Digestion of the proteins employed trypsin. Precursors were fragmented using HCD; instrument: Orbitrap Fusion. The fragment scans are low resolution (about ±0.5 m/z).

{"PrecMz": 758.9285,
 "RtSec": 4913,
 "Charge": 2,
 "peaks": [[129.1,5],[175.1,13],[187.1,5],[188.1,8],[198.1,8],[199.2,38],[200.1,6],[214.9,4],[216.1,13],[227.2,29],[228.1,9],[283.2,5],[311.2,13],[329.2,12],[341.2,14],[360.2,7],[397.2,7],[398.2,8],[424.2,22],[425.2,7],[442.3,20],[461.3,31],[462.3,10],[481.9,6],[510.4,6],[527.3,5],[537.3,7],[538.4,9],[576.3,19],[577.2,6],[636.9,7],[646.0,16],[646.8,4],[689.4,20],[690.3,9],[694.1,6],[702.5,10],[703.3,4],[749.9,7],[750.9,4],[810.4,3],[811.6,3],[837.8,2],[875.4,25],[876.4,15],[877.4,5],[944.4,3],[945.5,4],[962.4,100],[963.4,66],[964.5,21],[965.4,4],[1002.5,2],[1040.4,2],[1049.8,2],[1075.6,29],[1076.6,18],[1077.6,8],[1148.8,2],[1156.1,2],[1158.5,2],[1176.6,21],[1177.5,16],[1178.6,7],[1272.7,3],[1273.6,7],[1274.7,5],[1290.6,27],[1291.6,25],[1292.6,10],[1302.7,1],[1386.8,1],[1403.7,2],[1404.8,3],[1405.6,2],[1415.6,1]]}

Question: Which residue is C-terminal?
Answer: R, arginine.

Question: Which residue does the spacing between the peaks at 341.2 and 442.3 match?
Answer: Delta = 101.1; match: threonine (T) (residue mass 101.0).

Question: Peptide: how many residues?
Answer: Peptide length = 13 residues.

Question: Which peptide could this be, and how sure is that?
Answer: ILNTISWLDTGKR (0.99)

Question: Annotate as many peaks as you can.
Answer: y1 at 175.1, a2 at 199.2, b2 at 227.2, b3 at 341.2, y3 at 360.2, b4-H2O at 424.2, b4 at 442.3, y4 at 461.3, y4 iso1 at 462.3, y8²⁺ at 481.9, a5 at 527.3, b5-H2O at 537.3, y9²⁺ or b5-NH3 at 538.4, y5 at 576.3, y5 iso1 at 577.2, y11-H2O²⁺ at 636.9, y11²⁺ at 646.0, y6 at 689.4, y6 iso1 at 690.3, y12²⁺ at 702.5, parent-H2O²⁺ at 749.9, b7-H2O at 810.4, b7-NH3 at 811.6, y7 at 875.4, y7 iso1 at 876.4, y8-H2O at 944.4, y8-NH3 at 945.5, y8 at 962.4, y8 iso1 at 963.4, y9 at 1075.6, y9 iso1 at 1076.6, y10 at 1176.6, y10 iso1 at 1177.5, y11-H2O at 1272.7, y11-NH3 at 1273.6, y11-NH3 iso1 at 1274.7, y11 at 1290.6, y11 iso1 at 1291.6, y12-NH3 at 1386.8, y12 at 1403.7

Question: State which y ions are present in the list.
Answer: y1, y3, y4, y5, y6, y7, y8, y9, y10, y11 and y12.